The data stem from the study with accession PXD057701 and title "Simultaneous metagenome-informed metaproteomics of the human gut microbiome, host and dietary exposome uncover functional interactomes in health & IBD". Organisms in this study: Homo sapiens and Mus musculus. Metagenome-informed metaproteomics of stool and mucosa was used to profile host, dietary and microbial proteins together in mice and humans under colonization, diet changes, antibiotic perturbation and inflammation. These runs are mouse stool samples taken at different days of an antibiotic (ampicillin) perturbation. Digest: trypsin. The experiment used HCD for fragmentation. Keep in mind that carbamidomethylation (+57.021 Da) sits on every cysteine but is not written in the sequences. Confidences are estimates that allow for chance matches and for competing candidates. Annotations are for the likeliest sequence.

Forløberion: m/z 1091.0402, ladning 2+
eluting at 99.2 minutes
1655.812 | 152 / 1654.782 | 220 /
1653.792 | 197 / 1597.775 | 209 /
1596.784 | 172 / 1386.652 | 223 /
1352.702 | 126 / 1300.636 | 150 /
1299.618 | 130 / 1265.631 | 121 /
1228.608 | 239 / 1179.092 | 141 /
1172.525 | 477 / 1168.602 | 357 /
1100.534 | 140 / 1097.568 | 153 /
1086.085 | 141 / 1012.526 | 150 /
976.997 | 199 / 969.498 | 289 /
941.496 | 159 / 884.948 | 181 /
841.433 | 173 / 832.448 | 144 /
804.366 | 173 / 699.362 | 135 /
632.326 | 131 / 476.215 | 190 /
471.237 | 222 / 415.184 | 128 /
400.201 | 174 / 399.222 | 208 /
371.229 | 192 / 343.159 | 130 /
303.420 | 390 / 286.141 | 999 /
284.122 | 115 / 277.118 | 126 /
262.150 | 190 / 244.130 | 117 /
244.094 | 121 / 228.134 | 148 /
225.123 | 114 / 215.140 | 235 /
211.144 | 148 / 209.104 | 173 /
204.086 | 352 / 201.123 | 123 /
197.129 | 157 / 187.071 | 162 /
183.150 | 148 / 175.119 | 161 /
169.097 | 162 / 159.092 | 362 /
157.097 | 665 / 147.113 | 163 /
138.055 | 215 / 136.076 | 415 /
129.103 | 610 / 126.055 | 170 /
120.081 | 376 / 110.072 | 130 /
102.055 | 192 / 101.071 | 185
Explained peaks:
400.201: y3 +HMI
471.237: y4 +A
699.362: y6 +DI
1100.534: y9 +TNW
1299.618: y11 +AQ
1386.652: y12 +S
1596.784: y14 +PL
1653.792: y15 +G
157.097: b2 +GV
286.141: b3 +E
399.222: b4 +I
1597.775: b15
129.103: a2
371.229: a4
284.122: int EGP
101.071: immonium Q
102.055: immonium E
110.072: immonium H
159.092: immonium W
1654.782: y15 13C
Peptide matches:
* GVEIEGPLSAQTNWDIAHMI (99%)
Monoisotopic mass: 2180.0572 Da
Precursor mass error: +4.0 ppm
Matched intensity: 39%
Bond coverage: 12 of 19
Termini: one end was not made by the enzyme